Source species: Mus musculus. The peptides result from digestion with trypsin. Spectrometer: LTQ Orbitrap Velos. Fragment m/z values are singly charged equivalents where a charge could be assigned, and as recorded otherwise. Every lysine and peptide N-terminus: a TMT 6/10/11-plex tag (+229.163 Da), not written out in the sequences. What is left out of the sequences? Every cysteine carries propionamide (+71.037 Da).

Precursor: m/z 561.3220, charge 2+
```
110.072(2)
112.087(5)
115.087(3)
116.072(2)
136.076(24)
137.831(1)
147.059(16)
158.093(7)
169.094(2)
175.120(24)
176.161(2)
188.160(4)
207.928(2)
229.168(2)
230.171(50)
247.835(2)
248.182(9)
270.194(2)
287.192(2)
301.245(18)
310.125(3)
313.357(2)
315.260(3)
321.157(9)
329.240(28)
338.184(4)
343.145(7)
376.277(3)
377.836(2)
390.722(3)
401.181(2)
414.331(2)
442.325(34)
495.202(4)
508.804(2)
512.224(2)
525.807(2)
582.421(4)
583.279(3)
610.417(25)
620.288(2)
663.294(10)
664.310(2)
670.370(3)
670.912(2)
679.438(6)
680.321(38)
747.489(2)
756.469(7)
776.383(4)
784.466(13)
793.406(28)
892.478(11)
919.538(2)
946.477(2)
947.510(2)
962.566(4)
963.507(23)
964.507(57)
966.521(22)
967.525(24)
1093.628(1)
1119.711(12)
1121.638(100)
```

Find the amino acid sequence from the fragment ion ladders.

A neutral mass of 1120.629 Da follows from the precursor at m/z 561.3220 with charge 2+.

y ions in order from the C-terminus, measured from water plus a proton (19.018):
y1 175.120: +156.102 = R
y2 338.184: +163.064 = Y
y(n) 680.321: +342.137 = residues not identified by this step
y(n) 793.406: +113.085 = L/I
The last y ion falls 328.23 short of MH+, which corresponds to V with the terminal +229.16

b series, N-terminal end first, starting from the mass of a proton (1.007):
b1 329.240: +328.233 = V with the terminal +229.16
b2 442.325: +113.085 = L/I
b4 610.417: +168.092 = a gap consistent with A + P
b5 784.466: +174.049 = C(+71.04)
The last b ion falls 319.16 short of MH+ minus water, which corresponds to a gap consistent with R + Y

That gives VL<168.092>CYR; these steps do not settle the rest. L = Leu or Ile.

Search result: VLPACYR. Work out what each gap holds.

The gap of 168.092 is PA, calculated 168.090.
The peptide's calculated mass is 1120.627 Da.

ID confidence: 98%
Ion assignments:
112.087  imm R-17
136.076  imm Y
158.093  y(1)-17
175.120  y(1)
230.171  whole tag
301.245  a(1)
321.157  y(2)-17
329.240  b(1)
338.184  y(2)
343.145  internal PAC
414.331  a(2)
442.325  b(2)
495.202  y(3)-17
582.421  a(4)
610.417  b(4)
663.294  y(5)-17
680.321  y(5)
756.469  a(5)
776.383  y(6)-17
784.466  b(5)
793.406  y(6)
1121.638  precursor